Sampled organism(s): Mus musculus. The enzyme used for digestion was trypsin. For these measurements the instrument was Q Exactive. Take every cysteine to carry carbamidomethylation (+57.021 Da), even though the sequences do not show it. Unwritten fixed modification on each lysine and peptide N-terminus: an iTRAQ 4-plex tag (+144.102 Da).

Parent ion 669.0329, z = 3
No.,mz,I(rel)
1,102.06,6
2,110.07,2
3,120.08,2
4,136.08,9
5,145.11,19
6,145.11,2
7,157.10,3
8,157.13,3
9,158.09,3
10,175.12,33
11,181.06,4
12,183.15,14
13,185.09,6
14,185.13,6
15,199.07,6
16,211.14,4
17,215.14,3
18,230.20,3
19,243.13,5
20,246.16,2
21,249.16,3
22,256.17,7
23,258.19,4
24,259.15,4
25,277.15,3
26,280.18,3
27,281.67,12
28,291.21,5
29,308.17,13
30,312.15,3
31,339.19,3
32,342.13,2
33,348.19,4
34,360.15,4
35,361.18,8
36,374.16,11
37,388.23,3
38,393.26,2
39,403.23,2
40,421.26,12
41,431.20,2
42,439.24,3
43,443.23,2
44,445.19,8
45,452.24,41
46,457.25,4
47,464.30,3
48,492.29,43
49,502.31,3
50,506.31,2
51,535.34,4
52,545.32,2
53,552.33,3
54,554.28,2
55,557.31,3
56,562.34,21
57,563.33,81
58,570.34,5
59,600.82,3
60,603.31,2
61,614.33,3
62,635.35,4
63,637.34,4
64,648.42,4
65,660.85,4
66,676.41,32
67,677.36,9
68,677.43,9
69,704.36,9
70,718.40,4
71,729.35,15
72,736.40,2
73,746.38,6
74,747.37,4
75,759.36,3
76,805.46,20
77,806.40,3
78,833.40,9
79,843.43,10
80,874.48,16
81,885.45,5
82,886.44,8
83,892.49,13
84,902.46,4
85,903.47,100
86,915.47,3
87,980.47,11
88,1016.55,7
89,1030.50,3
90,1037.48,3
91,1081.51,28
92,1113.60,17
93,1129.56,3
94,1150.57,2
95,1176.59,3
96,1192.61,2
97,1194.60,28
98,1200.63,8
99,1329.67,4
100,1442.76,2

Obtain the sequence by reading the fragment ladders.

A neutral mass of 2004.077 Da follows from the precursor at m/z 669.0329 with charge 3+.

We read the y series from the C-terminus, starting from water plus a proton (19.018):
y1 175.12: +156.10 = R
y3 562.34: +387.22 = perhaps D + K(+144.10) (order unknown)
y? 903.47: +341.13 = an unresolved gap
y? 1016.55: +113.08 = L/I
y? 1113.60: +97.05 = P
y? 1200.63: +87.03 = S
y? 1329.67: +129.04 = E
y? 1442.76: +113.09 = L/I
Beyond the last y ion, up to the whole peptide (MH+): 562.32 = an unresolved gap

b fragments, read from the N-terminus, starting with one proton (1.007):
b1 308.17: +307.16 = Y with the terminal +144.10
b2 421.26: +113.09 = L/I
b3 492.29: +71.03 = A
b4 563.33: +71.04 = A
b5 676.41: +113.08 = L/I
b6 805.46: +129.05 = E
b7 892.49: +87.03 = S

Putting the steps together: YLAALESPL<341.13><387.22>R. This is not a full sequence. L = Leu or Ile.

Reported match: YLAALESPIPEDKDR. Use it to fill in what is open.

The gap of 341.13 is PED, calculated 341.122.
The gap of 387.22 is K[+144.1021]D, calculated 387.224.
The whole peptide comes to 2004.077 Da, against 2004.077 measured.

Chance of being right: 99%
Fragment matches:
y1 175.12
y3 562.34
y3²⁺ 281.67
y4²⁺ 339.19
y6 903.47
y6²⁺ 452.24
y7 1016.55
y8 1113.60
y8²⁺ 557.31
y9 1200.63
y9²⁺ 600.82
y10 1329.67
y11 1442.76
b1 308.17
b2 421.26
b3 492.29
b4 563.33
b5 676.41
b6 805.46
b7 892.49
y1-NH3 158.09
y6-H2O 885.45
y6-NH3 886.44
y6-H2O²⁺ 443.23
b4-H2O 545.32
b7-H2O 874.48
a1 280.18
a2 393.26
a3 464.30
a4 535.34
a5 648.42
int(SP-CO) 157.10
int(LA-CO) 157.13
int(PI-CO) 183.15
int(SP) 185.09
int(LA) 185.13
int(PI) 211.14
int(LE-CO) 215.14
int(LE) 243.13
int(LAA) 256.17
int(PED) 342.13
int(DK) 388.23
int(PEDK) 614.33
int(PEDKD) 729.35
immonium E 102.06
immonium Y 136.08
cleaved tag 145.11